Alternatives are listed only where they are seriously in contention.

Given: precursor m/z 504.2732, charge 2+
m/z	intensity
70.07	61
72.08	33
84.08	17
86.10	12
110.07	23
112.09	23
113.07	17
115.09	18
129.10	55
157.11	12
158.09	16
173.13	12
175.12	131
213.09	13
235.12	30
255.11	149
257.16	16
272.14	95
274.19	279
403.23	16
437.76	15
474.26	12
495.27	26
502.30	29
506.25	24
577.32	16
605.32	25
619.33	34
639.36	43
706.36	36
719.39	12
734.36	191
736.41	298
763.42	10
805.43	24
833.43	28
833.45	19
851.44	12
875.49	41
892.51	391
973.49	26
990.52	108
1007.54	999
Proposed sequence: DRPHVEVR 99%
Modifications: none; Molecular formula: C42H70N16O13; Calculated mass: 1006.5308 Da; Explained intensity: 89%; Bonds covered: 7 of 7; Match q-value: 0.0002; Protein match: Trans-aconitate 2-methyltransferase (tam1, A0ABY3YT96); Taxon: Streptomyces rimosus; Precursor neutral mass: 1006.532 Da; Stretches of unproven order: none
Marked peaks:
P immonium: 70.07
V immonium: 72.08
H immonium: 110.07
R-NH3 immonium: 112.09
y1-H2O: 157.11
y1-NH3: 158.09
y1: 175.12
int(PH): 235.12
b2-NH3: 255.11
y2-NH3: 257.16
b2: 272.14
y2: 274.19
y3: 403.23
y7-H2O 2+: 437.76
prec-H2O 2+: 495.27
y4: 502.30
b4: 506.25
a5: 577.32
b5: 605.32
y5: 639.36
a6: 706.36
y6-NH3: 719.39
b6: 734.36
y6: 736.41
a7: 805.43
b7: 833.43
y7-NH3: 875.49
y7: 892.51
prec: 1007.54

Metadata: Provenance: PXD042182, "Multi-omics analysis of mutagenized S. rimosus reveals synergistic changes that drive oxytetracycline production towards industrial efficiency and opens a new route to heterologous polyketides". This sample is of Streptomyces rimosus subsp. rimosus origin. Sample details: material: cells. The protease used was trypsin. Spectra were acquired on Q Exactive HF. Where isotope peaks gave a fragment's charge, it was converted to its singly charged m/z.